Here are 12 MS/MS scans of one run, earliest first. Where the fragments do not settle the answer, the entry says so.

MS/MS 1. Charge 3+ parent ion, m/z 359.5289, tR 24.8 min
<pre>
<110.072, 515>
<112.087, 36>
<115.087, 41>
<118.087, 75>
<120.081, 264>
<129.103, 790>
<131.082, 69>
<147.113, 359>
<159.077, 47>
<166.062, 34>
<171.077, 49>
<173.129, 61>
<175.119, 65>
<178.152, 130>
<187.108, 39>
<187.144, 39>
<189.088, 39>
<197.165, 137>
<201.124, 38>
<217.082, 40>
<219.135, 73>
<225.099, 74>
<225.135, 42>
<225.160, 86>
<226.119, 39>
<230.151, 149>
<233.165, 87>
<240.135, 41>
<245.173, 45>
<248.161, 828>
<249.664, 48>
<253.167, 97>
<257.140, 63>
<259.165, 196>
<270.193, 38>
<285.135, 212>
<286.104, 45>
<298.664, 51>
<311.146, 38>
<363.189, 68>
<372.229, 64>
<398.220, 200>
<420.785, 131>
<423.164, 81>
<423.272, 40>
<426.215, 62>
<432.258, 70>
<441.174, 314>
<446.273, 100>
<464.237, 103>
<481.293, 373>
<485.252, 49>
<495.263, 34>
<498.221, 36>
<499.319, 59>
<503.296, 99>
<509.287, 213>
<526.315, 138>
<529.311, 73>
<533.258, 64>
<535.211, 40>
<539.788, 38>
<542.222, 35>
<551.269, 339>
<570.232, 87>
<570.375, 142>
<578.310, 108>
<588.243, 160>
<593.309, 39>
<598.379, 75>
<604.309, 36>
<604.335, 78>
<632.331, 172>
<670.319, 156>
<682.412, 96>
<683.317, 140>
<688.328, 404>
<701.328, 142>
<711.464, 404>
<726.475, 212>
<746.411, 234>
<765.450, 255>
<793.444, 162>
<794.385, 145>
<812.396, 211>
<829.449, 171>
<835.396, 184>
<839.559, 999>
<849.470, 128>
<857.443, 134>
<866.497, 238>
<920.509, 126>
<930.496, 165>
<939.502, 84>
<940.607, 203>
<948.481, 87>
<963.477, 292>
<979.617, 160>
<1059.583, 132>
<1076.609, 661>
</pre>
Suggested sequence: KLFHSTDTK
Certainty: 0.99
Other contenders: -
Molecular formula: C48H77N13O15 | Calculated monoisotopic mass: 1075.5662 Da | Error: -1.2 ppm | Bonds covered: 8 of 8 | Protein: E3 ubiquitin-protein ligase RNF114 (RNF114, Q9Y508) | Position in protein: 161-169
Assigned peaks: immonium H at 110.072; immonium F at 120.081; y(1)-H2O+ at 129.103; y(1)+ at 147.113; b(2)-NH3+ at 225.160; y(2)-H2O+ at 230.151; y(2)+ at 248.161; b(5)-NH3++ at 298.664; y(3)+ at 363.189; b(3)-NH3+ at 372.229; int LFH at 398.220; int HSTD at 441.174; y(4)+ at 464.237; int LFHS at 485.252; b(4)-NH3+ at 509.287; b(4)+ at 526.315; y(5)-H2O+ at 533.258; y(5)+ at 551.269; y(6)-H2O+ at 670.319; y(6)+ at 688.328; b(7)-NH3+ at 812.396; y(7)+ at 835.396; y(8)+ at 948.481

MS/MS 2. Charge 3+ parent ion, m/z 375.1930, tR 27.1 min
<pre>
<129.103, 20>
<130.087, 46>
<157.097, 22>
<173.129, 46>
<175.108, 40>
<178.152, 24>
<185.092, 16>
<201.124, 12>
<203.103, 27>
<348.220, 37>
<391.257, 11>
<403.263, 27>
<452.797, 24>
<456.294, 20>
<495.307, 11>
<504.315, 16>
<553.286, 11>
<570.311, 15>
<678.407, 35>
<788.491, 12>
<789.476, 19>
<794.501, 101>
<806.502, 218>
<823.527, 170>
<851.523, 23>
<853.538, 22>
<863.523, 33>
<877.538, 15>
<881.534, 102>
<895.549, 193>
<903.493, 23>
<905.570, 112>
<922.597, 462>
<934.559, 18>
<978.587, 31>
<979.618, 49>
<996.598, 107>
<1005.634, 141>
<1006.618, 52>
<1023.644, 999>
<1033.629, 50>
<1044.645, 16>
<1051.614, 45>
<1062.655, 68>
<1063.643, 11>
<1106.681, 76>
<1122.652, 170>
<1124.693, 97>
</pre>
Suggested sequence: unidentified
Seems to contain ions of: TTVPRRLGPK/3 at m/z 375.57, with b(2)+ at 203.103; y(7)+ at 823.527; b(8)+ at 881.534; y(8)+ at 922.597; b(9)+ at 978.587; y(9)+ at 1023.644

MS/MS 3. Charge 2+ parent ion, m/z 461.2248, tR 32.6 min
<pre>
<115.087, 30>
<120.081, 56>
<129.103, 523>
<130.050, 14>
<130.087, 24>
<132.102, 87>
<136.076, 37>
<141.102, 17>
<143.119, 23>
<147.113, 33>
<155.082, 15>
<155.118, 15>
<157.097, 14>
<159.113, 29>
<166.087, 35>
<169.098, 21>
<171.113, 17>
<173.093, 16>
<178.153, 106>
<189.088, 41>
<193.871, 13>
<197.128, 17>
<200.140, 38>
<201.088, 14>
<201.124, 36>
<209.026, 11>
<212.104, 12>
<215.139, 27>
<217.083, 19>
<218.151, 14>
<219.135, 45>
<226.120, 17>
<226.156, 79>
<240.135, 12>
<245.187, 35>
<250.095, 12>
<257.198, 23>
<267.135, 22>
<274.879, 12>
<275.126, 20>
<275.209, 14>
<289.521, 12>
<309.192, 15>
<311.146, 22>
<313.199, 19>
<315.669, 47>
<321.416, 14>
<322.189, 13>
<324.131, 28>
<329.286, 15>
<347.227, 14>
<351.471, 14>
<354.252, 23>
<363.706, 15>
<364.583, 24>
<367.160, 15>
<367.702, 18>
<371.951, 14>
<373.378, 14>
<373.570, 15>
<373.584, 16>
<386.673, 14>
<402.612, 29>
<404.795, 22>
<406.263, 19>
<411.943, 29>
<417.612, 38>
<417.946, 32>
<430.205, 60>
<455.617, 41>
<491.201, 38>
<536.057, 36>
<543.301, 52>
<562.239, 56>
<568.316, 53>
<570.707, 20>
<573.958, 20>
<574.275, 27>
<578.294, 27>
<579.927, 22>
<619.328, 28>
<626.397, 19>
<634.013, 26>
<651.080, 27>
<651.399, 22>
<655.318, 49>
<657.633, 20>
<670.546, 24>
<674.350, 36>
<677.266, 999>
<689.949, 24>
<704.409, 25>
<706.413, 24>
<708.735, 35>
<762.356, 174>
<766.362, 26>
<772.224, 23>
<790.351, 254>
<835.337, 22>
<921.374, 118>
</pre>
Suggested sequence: SEHHADLL
Certainty: 0.90
Other contenders: -
Molecular formula: C39H60N12O14 | Calculated monoisotopic mass: 920.4352 Da | Error: -0.2 ppm | Bonds covered: 6 of 7 | Protein: Centromere protein F (CENPF, P49454) | Position in protein: 2327-2334
Assigned peaks: y(1)+ at 132.102; a(2)+ at 189.088; b(2)+ at 217.083; y(2)+ at 245.187; int HAD at 324.131; b(7)-H2O++ at 386.673; b(4)+ at 491.201; b(5)+ at 562.239; y(5)+ at 568.316; b(6)+ at 677.266; a(7)+ at 762.356; b(7)+ at 790.351

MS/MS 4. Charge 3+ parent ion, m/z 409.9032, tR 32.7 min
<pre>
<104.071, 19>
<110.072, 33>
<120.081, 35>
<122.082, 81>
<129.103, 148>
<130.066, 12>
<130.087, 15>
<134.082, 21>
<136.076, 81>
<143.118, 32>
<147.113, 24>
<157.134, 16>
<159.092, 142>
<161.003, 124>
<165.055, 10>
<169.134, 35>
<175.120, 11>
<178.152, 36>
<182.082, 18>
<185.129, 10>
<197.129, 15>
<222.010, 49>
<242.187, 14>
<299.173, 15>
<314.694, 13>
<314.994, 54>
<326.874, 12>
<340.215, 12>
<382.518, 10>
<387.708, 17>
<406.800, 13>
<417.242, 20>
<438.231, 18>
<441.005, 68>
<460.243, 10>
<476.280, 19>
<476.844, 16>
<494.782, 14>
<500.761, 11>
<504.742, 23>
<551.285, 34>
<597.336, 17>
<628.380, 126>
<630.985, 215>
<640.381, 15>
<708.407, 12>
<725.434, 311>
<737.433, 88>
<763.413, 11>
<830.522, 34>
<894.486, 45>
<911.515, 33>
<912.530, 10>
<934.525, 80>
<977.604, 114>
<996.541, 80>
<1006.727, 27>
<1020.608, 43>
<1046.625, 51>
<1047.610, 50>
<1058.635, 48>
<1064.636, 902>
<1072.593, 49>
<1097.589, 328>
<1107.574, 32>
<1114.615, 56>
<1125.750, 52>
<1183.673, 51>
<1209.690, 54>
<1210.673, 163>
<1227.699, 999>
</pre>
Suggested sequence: no confident match

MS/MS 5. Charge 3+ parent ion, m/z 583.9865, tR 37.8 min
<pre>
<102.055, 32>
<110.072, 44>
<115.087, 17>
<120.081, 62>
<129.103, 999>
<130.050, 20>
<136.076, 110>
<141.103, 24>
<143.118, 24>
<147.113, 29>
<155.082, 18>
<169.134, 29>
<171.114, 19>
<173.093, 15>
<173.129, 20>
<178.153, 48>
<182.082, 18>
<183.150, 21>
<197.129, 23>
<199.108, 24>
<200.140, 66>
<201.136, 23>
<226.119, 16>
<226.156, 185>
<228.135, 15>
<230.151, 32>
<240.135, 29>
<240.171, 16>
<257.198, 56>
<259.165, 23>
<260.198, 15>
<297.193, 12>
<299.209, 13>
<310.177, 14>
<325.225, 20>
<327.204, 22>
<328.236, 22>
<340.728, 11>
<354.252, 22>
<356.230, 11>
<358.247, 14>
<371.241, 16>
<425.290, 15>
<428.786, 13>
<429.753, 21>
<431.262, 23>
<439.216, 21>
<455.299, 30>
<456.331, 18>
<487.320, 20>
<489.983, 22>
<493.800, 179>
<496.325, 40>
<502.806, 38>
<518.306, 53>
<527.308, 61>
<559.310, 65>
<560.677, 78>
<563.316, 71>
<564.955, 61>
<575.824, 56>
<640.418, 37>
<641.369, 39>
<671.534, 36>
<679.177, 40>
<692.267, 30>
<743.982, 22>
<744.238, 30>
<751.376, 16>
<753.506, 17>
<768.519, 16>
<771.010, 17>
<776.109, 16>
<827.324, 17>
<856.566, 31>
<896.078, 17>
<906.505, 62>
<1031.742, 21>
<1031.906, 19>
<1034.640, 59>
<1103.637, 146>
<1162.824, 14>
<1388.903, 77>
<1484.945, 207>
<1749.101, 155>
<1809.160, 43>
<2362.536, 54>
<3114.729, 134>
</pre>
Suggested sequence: no reliable match

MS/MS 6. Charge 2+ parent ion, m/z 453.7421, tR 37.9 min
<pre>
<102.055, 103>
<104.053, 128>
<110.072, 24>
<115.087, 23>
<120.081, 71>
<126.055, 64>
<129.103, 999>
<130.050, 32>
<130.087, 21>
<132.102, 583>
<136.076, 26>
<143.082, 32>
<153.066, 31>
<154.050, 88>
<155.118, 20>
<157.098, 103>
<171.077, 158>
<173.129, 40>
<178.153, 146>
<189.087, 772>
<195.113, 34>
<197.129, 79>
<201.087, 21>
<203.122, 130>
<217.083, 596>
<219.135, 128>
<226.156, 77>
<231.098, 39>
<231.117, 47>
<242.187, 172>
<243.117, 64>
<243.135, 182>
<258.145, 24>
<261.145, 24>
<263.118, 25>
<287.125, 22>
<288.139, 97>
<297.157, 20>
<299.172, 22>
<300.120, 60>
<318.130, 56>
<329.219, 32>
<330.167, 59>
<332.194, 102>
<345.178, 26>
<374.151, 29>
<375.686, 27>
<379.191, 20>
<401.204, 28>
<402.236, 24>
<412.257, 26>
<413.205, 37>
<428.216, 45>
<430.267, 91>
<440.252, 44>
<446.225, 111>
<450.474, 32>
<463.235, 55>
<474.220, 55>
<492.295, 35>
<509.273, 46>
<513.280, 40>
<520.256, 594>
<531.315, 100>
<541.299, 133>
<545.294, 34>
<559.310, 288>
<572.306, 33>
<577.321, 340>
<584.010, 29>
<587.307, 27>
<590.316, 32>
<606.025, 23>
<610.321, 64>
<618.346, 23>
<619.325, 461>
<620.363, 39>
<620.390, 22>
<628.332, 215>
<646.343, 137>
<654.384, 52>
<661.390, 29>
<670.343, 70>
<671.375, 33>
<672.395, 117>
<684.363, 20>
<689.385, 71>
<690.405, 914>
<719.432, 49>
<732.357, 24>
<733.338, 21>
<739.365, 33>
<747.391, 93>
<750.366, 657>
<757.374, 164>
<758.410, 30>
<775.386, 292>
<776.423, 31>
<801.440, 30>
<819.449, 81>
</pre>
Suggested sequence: SELKSTEL
Certainty: 0.95
Other contenders: -
Molecular formula: C38H67N9O16 | Calculated monoisotopic mass: 905.4706 Da | Error: -1.0 ppm | Bonds covered: 6 of 7 | Protein: Centrosomal protein of 85 kDa (CEP85, Q6P2H3) | Position in protein: 502-509
Assigned peaks: immonium E at 102.055; y(1)+ at 132.102; a(2)+ at 189.087; b(2)+ at 217.083; int TE at 231.098; int LK at 242.187; y(2)-H2O+ at 243.135; y(2)+ at 261.145; int STE-H2O at 300.120; int STE at 318.130; int LKS at 329.219; b(3)+ at 330.167; b(7)-H2O++ at 379.191; int LKST at 430.267; b(4)-H2O+ at 440.252; int KSTE at 446.225; b(5)+ at 545.294; y(5)-H2O+ at 559.310; y(5)+ at 577.321; a(6)+ at 618.346; b(6)-H2O+ at 628.332; b(6)+ at 646.343; y(6)-H2O+ at 672.395; y(6)+ at 690.405; a(7)+ at 747.391; b(7)-H2O+ at 757.374; b(7)+ at 775.386; y(7)-H2O+ at 801.440; y(7)+ at 819.449
Further peaks fit a co-eluting peptide: GVMVGMGQK/2 at m/z 453.73, with b(2)+ at 157.098; b(3)+ at 288.139; y(3)+ at 332.194; y(4)+ at 463.235; y(5)+ at 520.256; y(6)+ at 619.325; y(7)+ at 750.366

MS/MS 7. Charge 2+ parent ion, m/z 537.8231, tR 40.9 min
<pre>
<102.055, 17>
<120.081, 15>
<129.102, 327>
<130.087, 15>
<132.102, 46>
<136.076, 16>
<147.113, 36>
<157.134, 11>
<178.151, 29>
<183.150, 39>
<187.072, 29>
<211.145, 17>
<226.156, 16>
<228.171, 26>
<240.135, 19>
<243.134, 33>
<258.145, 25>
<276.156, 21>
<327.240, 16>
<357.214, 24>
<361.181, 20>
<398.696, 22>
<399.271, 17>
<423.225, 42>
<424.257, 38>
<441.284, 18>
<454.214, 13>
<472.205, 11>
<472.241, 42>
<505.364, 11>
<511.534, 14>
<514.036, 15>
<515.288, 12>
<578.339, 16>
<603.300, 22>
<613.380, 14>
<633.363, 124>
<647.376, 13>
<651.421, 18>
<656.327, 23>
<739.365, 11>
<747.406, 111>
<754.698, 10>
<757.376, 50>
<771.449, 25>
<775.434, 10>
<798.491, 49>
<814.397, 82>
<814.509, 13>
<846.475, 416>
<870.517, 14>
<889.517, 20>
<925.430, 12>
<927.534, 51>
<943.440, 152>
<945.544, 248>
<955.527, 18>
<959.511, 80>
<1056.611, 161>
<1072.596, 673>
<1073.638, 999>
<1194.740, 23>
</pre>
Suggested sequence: none found
Seems to contain ions of: KVVNPLFEK/2 at m/z 537.32, with y(1)+ at 147.113; b(2)+ at 228.171; y(2)+ at 276.156; b(3)+ at 327.240; y(3)+ at 423.225; b(4)+ at 441.284; y(5)+ at 633.363; b(6)+ at 651.421; y(6)+ at 747.406; b(7)+ at 798.491; y(7)+ at 846.475; b(8)+ at 927.534; y(8)+ at 945.544

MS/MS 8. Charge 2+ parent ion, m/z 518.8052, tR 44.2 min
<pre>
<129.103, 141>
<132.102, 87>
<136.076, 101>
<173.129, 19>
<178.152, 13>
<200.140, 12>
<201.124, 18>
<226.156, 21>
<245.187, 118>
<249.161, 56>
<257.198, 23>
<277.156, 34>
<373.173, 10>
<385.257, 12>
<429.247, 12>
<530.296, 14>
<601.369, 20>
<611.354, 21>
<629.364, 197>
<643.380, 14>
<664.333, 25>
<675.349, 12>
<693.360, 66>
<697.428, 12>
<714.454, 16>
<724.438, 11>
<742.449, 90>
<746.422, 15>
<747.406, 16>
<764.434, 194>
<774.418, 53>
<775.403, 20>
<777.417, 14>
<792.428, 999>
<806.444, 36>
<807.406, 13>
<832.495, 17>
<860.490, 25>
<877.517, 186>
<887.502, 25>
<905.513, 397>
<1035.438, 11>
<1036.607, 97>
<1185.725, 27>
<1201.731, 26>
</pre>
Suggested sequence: KKGDTVYIL
Certainty: 0.98
Other contenders: -
Molecular formula: C48H81N11O14 | Calculated monoisotopic mass: 1035.5964 Da | Error: -0.6 ppm | Bonds covered: 6 of 8 | Protein: Sorbin and SH3 domain-containing protein 2 (SORBS2, O94875) | Position in protein: 885-893
Assigned peaks: y(1)+ at 132.102; immonium Y at 136.076; int TV-CO at 173.129; int TV at 201.124; y(2)+ at 245.187; int YI-CO at 249.161; b(2)+ at 257.198; int YI at 277.156; int GDTV at 373.173; b(4)+ at 429.247; b(5)+ at 530.296; a(6)+ at 601.369; b(6)-H2O+ at 611.354; b(6)+ at 629.364; a(7)+ at 764.434; b(7)-H2O+ at 774.418; b(7)-NH3+ at 775.403; b(7)+ at 792.428; a(8)+ at 877.517; b(8)-H2O+ at 887.502; b(8)+ at 905.513; p+ at 1036.607

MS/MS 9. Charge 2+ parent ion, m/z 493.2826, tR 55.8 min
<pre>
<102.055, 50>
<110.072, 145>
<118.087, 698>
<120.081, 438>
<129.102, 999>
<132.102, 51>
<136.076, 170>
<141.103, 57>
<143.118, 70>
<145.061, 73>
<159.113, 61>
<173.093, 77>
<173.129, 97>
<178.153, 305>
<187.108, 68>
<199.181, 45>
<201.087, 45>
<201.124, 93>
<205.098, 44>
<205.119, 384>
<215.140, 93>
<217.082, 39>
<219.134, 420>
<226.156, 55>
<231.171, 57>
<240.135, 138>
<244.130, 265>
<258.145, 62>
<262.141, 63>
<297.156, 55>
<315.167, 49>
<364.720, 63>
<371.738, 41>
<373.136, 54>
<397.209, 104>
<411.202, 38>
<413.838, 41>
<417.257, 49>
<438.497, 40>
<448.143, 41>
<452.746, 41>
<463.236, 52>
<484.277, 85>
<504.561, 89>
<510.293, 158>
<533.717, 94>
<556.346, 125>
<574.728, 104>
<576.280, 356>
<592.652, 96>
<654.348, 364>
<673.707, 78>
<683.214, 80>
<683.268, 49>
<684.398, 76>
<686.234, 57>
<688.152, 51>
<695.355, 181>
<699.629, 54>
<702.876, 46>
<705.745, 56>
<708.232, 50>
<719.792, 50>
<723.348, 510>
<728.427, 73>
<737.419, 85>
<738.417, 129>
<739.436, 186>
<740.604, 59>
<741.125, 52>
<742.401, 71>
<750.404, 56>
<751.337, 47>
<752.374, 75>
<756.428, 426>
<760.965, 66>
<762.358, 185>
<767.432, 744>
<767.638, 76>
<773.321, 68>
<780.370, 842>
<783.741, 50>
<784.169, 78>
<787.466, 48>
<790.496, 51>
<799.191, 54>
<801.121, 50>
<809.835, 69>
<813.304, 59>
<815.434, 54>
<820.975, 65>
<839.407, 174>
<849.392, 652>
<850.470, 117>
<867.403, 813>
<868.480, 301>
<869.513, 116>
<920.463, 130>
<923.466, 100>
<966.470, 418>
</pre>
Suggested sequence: KEPEGLLTV
Certainty: 0.80
Other contenders: -
Assigned peaks: immonium E at 102.055; y(1)+ at 118.087; y(2)-H2O+ at 201.124; y(2)+ at 219.134; b(2)-H2O+ at 240.135; b(2)+ at 258.145; int PEGL at 397.209; p-H2O++ at 484.277; int PEGLL at 510.293; b(6)+ at 654.348; y(7)+ at 728.427; a(7)+ at 739.436; b(7)-NH3+ at 750.404; b(7)+ at 767.432; b(8)-H2O+ at 850.470; b(8)+ at 868.480

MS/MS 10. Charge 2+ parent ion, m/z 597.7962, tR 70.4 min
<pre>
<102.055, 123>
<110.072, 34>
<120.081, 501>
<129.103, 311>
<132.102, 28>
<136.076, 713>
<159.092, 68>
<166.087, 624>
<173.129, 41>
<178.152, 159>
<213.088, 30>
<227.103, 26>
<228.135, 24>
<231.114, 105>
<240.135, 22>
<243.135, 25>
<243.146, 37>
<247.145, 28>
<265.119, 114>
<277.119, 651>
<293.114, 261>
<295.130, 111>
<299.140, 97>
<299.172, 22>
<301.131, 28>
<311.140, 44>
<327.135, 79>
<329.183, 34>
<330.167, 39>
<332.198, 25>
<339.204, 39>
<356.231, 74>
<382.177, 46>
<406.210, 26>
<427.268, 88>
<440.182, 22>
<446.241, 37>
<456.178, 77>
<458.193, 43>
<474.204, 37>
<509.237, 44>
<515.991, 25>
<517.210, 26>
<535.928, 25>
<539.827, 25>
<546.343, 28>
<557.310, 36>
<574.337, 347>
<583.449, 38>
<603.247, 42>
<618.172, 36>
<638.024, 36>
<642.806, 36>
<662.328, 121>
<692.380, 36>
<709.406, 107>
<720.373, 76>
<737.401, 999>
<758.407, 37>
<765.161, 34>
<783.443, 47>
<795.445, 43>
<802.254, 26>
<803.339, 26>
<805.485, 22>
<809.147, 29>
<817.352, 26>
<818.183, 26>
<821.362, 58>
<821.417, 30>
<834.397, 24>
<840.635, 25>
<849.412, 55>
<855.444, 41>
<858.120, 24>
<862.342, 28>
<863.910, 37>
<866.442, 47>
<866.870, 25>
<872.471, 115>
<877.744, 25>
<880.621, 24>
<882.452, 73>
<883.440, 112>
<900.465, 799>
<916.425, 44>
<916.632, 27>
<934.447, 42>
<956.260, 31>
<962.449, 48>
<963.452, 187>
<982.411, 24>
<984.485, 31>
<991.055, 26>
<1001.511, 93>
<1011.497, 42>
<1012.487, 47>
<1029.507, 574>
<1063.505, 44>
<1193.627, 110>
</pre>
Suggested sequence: KNIAFYYEF
Certainty: 0.98
Other contenders: -
Molecular formula: C60H79N11O15 | Calculated monoisotopic mass: 1193.5757 Da | Error: +1.8 ppm | Bonds covered: 7 of 8 | Protein: Probable ATP-dependent RNA helicase DDX60-like (DDX60L, Q5H9U9) | Position in protein: 367-375
Assigned peaks: immonium E at 102.055; immonium F at 120.081; immonium Y at 136.076; y(1)+ at 166.087; int NI at 228.135; b(2)+ at 243.146; int YE-CO at 265.119; y(2)-H2O+ at 277.119; int YE at 293.114; y(2)+ at 295.130; int YY-CO at 299.140; int NIA at 299.172; int FY at 311.140; int YY at 327.135; int IAF at 332.198; b(3)-NH3+ at 339.204; b(3)+ at 356.231; int AFY at 382.177; b(4)+ at 427.268; y(3)-H2O+ at 440.182; int NIAF at 446.241; int YYE at 456.178; y(3)+ at 458.193; int FYY at 474.204; a(5)+ at 546.343; b(5)-NH3+ at 557.310; b(5)+ at 574.337; y(4)-H2O+ at 603.247; a(6)+ at 709.406; b(6)-NH3+ at 720.373; b(6)+ at 737.401; a(7)+ at 872.471; b(7)-H2O+ at 882.452; b(7)-NH3+ at 883.440; b(7)+ at 900.465; y(7)-H2O+ at 934.447; a(8)+ at 1001.511; b(8)-H2O+ at 1011.497; b(8)-NH3+ at 1012.487; b(8)+ at 1029.507

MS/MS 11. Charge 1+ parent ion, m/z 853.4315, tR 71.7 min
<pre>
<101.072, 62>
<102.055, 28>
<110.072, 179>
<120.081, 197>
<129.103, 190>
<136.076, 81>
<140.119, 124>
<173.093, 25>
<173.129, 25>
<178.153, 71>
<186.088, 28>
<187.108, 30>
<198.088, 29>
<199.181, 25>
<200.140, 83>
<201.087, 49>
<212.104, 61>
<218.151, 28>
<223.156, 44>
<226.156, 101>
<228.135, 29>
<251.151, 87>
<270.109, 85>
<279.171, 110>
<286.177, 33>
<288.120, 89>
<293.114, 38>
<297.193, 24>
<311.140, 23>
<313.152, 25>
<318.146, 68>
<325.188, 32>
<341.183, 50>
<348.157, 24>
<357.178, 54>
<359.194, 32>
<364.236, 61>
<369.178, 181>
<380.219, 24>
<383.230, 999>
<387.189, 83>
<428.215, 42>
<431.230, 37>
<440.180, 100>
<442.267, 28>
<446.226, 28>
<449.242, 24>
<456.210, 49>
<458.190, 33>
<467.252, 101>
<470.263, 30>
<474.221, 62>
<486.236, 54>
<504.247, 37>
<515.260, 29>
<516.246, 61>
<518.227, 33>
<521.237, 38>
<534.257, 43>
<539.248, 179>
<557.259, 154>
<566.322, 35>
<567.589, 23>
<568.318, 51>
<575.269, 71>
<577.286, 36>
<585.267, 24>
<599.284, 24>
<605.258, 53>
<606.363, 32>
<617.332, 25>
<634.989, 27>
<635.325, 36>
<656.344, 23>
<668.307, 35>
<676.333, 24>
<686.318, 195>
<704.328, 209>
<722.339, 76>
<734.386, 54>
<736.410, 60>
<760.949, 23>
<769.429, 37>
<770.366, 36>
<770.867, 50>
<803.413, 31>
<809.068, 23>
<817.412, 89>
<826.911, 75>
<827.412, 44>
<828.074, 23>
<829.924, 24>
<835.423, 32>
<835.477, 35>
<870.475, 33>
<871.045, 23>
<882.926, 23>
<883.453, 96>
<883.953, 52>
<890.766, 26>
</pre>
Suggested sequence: AESVSTFL
Certainty: 0.95
Other contenders: -
Molecular formula: C38H60N8O14 | Calculated monoisotopic mass: 852.4229 Da | Error: +1.6 ppm | Bonds covered: 6 of 7 | Protein: Probable ATP-dependent RNA helicase DDX60 (DDX60, Q8IY21) | Position in protein: 1143-1150
Assigned peaks: immonium E at 102.055; immonium F at 120.081; a(2)+ at 173.093; b(2)+ at 201.087; y(2)+ at 279.171; b(3)+ at 288.120; a(4)+ at 359.194; b(4)-H2O+ at 369.178; y(3)+ at 380.219; b(4)+ at 387.189; a(5)+ at 446.226; y(4)-H2O+ at 449.242; b(5)-H2O+ at 456.210; y(4)+ at 467.252; b(5)+ at 474.221; b(6)-H2O+ at 557.259; y(5)+ at 566.322; b(6)+ at 575.269; b(7)-H2O+ at 704.328; b(7)+ at 722.339; p-H2O+ at 835.423

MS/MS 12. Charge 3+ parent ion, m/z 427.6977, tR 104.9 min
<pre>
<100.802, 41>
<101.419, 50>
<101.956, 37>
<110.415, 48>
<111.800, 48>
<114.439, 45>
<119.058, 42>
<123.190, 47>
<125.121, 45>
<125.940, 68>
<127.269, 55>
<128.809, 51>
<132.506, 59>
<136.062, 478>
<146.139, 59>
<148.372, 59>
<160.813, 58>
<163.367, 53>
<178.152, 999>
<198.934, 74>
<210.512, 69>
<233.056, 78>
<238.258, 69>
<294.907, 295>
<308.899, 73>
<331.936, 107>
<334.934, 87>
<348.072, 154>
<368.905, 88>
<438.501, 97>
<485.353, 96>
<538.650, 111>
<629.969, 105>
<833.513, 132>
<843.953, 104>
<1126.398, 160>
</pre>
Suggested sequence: unknown

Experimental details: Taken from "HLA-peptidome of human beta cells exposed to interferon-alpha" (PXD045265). The sample was taken from Homo sapiens. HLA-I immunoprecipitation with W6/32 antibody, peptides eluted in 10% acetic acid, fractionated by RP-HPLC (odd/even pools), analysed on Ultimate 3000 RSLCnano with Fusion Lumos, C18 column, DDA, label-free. These are peptides measured without any protease digest.